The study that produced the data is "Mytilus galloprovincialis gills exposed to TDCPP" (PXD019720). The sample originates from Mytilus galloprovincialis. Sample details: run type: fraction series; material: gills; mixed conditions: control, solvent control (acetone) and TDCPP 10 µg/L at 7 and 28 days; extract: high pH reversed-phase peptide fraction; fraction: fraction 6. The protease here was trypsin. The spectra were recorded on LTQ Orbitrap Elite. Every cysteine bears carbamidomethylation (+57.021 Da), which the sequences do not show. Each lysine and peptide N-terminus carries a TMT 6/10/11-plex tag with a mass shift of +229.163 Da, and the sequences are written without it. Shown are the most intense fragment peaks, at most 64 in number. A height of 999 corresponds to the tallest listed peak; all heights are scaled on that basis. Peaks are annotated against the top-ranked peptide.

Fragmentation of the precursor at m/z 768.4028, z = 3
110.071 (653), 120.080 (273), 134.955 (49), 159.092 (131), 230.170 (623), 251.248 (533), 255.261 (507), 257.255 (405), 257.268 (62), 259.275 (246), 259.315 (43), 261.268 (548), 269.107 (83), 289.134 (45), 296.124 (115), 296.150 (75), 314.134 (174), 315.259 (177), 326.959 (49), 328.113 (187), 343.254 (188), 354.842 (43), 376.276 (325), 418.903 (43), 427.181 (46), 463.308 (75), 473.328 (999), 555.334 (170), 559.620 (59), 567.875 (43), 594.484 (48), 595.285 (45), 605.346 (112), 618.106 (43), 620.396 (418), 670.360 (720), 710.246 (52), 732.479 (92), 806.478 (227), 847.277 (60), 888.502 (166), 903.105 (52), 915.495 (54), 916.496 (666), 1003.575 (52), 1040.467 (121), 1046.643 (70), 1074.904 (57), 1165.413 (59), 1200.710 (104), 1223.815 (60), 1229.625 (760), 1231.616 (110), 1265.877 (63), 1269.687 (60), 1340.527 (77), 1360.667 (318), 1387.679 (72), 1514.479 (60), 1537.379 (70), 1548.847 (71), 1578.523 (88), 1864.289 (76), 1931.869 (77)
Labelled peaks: 376.276 is y(1)+ | 473.328 is y(2)+ | 620.396 is y(3)+ | 806.478 is y(4)+ | 343.254 is b(1)+ | 555.334 is b(3)+ | 670.360 is b(4)+ | 916.496 is b(6)+ | 1229.625 is b(9)+ | 1360.667 is b(10)+ | 315.259 is a(1)+ | 888.502 is a(6)+ | 269.107 is internal MH | 296.124 is internal PTD-H2O | 314.134 is internal PTD | 328.113 is internal PDD | 427.181 is internal PDDV | 110.071 is immonium H | 120.080 is immonium F | 159.092 is immonium W | 230.170 is tag ion
Proposed peptides:
- LPDDVFPTDMHWFPK 99%
Monoisotopic mass: 2302.1862 Da
Intensity explained: 61%
Observed mass: 2302.187 Da